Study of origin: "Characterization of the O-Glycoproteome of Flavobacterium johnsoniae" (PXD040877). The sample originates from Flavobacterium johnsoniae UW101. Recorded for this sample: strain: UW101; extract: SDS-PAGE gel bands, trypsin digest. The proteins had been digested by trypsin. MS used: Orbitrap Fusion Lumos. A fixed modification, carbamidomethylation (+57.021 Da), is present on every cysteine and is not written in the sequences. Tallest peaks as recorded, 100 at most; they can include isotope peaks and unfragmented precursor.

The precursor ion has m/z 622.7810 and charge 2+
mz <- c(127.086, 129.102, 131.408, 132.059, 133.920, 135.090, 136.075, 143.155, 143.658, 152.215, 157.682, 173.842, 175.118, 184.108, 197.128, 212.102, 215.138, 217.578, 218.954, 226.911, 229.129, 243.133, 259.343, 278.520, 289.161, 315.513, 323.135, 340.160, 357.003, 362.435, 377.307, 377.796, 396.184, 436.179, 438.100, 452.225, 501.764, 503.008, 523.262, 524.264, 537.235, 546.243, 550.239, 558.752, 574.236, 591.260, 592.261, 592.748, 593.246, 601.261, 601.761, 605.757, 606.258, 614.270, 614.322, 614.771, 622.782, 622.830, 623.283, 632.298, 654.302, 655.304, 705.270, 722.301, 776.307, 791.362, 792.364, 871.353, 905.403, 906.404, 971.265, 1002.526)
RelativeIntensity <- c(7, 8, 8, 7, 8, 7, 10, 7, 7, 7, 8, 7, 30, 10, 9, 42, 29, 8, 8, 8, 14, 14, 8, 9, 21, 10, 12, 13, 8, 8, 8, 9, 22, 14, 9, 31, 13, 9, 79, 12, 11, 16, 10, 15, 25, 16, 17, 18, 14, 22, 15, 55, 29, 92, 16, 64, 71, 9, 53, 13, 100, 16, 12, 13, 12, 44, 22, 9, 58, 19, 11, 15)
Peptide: (+26)-QGQNHMAYNR
Confidence in the match: 80%
Interpreted peaks:
* 654.302 = y5
* 614.270 = prec-NH3++
* 523.262 = y4
* 622.782 = prec++
* 614.771 = prec-NH3++ M+1
* 905.403 = y7
* 623.283 = prec++ M+1
* 791.362 = y6
* 212.102 = b2
* 452.225 = y3
* 175.118 = y1
* 574.236 = b5-NH3
* 396.184 = y6++
* 792.364 = y6 M+1
* 289.161 = y2
* 906.404 = y7 M+1
* 655.304 = y5 M+1
* 591.260 = b5
* 340.160 = b3
* 722.301 = b6
* 524.264 = y4 M+1
* 705.270 = b6-NH3
* 776.307 = b7-NH3
* 323.135 = b3-NH3
* 537.235 = y9-NH3++
* 184.108 = a2
* 136.075 = imm(Y)
* 127.086 = a1